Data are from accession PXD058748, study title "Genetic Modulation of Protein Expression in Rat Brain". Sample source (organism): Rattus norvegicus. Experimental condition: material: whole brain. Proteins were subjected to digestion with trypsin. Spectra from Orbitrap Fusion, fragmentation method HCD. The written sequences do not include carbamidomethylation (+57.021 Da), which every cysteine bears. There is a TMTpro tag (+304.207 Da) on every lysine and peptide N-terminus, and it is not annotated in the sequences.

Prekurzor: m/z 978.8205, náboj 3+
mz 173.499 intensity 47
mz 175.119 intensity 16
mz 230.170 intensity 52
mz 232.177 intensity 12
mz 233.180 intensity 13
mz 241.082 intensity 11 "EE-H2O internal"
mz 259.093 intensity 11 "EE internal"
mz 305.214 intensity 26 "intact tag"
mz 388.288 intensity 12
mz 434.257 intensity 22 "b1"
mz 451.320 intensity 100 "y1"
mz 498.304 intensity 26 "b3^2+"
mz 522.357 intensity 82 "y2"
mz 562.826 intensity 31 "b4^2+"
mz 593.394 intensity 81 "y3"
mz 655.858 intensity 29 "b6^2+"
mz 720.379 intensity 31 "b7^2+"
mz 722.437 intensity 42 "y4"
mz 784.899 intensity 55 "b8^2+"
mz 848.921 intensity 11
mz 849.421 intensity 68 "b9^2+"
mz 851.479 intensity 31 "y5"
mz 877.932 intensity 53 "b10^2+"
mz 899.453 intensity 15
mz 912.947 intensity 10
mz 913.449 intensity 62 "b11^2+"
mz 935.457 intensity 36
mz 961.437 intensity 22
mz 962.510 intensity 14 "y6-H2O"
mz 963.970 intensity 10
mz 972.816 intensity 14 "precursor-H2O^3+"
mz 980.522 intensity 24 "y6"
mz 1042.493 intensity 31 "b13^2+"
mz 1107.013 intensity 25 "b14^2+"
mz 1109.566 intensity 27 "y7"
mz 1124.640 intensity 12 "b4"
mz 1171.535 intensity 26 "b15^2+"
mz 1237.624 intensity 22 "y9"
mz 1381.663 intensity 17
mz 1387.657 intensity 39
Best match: EKEEGEEEEGAEEEEAAK (firm, 99%)
Elemental formula: C104[13C]21H199N23[15N]6O50
Theoretical neutral mass: 2933.4447 Da
Precursor mass error: -1.7 ppm
Matched intensity: 75%
Bonds covered: 15 of 17
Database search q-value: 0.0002
From protein: Neurofilament light polypeptide (Nefl, P19527)
Residues: 483-500
Taxon: Rattus norvegicus